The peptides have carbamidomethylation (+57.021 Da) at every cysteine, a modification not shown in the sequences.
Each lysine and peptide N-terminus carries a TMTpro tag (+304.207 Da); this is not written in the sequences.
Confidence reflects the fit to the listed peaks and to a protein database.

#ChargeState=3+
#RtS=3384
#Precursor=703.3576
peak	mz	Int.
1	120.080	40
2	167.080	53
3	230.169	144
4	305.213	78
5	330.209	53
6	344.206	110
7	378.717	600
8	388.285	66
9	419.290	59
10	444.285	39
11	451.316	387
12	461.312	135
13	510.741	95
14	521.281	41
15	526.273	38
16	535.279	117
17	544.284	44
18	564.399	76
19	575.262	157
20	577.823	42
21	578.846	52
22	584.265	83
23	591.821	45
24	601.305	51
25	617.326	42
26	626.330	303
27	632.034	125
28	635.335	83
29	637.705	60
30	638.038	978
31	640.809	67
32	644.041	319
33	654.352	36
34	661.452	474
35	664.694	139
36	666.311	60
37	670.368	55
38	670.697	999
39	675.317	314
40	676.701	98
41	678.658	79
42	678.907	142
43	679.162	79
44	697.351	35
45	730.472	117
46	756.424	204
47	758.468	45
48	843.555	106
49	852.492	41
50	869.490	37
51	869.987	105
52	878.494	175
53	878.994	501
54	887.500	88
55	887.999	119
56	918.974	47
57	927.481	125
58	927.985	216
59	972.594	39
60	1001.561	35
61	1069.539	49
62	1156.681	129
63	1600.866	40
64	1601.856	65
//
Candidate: RPES(ph)PSEIS(ph)PIK
Confidence: 99%
Close rivals: -
Mods: phosphorylation on S4 and phosphorylation on S9 | Formula: C74[13C]14H150N18[15N]4O32P2 | Precursor error: -4.9 ppm | Share of listed intensity explained: 47% | Protein match: Wings apart-like protein homolog (WAPL, Q7Z5K2) | Protein positions: 218-229 | Precursor neutral mass: 2107.051 Da | Order not shown by the fragments: P2-E3, S4-E7
Interpreted peaks: [(305.213, "tag ion"), (344.206, "b3(2+)"), (378.717, "b4-H3PO4(2+)"), (451.316, "y1"), (461.312, "b1"), (510.741, "b6-H2O(2+)"), (535.279, "b7-H3PO4(2+)"), (564.399, "y2"), (575.262, "b7-H2O(2+)"), (578.846, "y8-H3PO4(2+)"), (584.265, "b7(2+)"), (591.821, "b8-H3PO4(2+)"), (640.809, "b8(2+)"), (661.452, "y3"), (670.697, "precursor-H3PO4(3+)"), (675.317, "b9-H3PO4(2+)"), (697.351, "precursor-H2O(3+)"), (730.472, "y4-H3PO4"), (756.424, "b4-H3PO4"), (843.555, "y5-H3PO4"), (972.594, "y6-H3PO4"), (1156.681, "y8-H3PO4")]

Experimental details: The study covers Homo sapiens and Bos taurus. Digestion enzyme: trypsin. Peptides were fragmented with HCD and the spectra were recorded on Orbitrap Ascend.